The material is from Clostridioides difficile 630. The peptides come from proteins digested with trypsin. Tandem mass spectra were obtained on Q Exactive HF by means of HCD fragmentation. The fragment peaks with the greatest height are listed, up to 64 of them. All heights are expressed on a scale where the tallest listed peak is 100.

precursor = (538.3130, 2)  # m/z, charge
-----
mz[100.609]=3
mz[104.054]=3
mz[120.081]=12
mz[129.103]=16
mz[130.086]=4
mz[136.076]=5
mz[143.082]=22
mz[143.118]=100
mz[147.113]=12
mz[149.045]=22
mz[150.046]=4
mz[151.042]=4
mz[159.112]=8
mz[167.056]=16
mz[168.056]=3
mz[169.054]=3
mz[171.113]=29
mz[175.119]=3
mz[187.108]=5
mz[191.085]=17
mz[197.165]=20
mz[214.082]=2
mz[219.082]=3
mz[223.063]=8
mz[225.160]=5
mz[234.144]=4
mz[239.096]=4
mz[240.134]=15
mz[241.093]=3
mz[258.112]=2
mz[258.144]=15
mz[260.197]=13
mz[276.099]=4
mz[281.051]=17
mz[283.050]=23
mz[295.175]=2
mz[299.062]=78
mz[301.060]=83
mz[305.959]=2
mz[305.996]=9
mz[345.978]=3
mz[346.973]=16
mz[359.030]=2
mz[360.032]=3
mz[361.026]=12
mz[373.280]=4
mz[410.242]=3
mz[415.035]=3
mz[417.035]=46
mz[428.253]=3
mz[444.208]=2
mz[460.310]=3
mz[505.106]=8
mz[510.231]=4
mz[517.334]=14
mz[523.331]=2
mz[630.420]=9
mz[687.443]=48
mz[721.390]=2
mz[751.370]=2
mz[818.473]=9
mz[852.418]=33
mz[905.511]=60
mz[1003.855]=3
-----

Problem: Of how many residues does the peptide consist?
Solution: 11 amino acid residues.

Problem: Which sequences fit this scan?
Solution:
1. AVSMGIGSILK | almost certain, 99%

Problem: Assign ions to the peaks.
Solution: {"y1 +K": 147.113, "y2 +L": 260.197, "y3 +I": 373.280, "y4 +S": 460.310, "y5 +G": 517.334, "y6 +I": 630.420, "y7 +G": 687.443, "y8 +M": 818.473, "y9 +S": 905.511, "b2 +AV": 171.113, "b3 +S": 258.144, "y1-H2O": 129.103, "y1-NH3": 130.086, "b3-H2O": 240.134, "a2": 143.118, "int. SMG": 276.099, "M immonium": 104.054}

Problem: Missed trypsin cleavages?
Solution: No, none.

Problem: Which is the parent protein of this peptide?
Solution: Glucosamine-6-phosphate deaminase (nagB, Q18AL0), residues 179 to 189.

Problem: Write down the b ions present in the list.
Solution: b2 and b3.

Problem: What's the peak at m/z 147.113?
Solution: The peak at m/z 147.113 belongs to y1, i.e. the last residue (K), charge 1+.